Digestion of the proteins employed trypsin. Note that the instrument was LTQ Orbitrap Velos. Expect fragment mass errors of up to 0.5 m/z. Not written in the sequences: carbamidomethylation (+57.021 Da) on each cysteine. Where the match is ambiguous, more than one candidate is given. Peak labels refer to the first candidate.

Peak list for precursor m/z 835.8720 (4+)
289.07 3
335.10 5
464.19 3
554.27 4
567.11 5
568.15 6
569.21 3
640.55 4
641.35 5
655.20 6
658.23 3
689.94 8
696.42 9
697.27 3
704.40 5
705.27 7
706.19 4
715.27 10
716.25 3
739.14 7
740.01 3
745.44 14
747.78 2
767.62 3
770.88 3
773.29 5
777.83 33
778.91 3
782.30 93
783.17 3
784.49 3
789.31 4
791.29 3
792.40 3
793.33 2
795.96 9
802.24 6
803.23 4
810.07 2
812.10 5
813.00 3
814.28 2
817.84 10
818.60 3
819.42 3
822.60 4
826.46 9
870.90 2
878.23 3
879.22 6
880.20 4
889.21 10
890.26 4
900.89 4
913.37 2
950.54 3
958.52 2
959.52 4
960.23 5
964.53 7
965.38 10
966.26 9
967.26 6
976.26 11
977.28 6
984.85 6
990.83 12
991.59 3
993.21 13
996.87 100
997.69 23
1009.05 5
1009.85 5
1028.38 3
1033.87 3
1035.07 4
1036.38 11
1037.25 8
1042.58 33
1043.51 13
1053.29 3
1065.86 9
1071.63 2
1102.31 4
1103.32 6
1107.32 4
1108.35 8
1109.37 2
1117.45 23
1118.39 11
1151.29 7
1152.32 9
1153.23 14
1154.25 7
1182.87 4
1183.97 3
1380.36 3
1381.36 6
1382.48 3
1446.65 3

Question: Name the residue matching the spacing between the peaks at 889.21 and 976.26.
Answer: The gap is 87.05, which matches serine (S), residue mass 87.03.

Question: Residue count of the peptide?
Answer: 32 residues long.

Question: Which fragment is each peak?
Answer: 464.19 y(4); 658.23 y(6); 715.27 y(7); 716.25 y(7) M+1; 745.44 b(21)^3; 802.24 y(8); 817.84 b(23)^3; 889.21 y(9); 890.26 y(9) M+1; 965.38 y(19)^2; 976.26 y(10); 977.28 y(10) M+1; 990.83 y(29)-H2O^3; 996.87 y(29)^3; 1033.87 y(20)^2; 1036.38 y(30)-H2O^3; 1042.58 y(30)^3; 1117.45 b(21)^2; 1182.87 b(22)^2

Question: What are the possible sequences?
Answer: {"SKHPSSISSESFHEESSSSSEMSSSGGHFGLK": 0.99}

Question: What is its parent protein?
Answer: Seminal vesicle secretory protein 5 (Svs5, P30933), residues 68 to 99.

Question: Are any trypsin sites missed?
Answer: Cleavage was missed after K2, for a total of 1.

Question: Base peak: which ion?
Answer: The peak at m/z 996.87 belongs to y(29)^3, i.e. the last 29 residues (PSSISSESFHEESSSSSEMSSSGGHFGLK), charge 3+.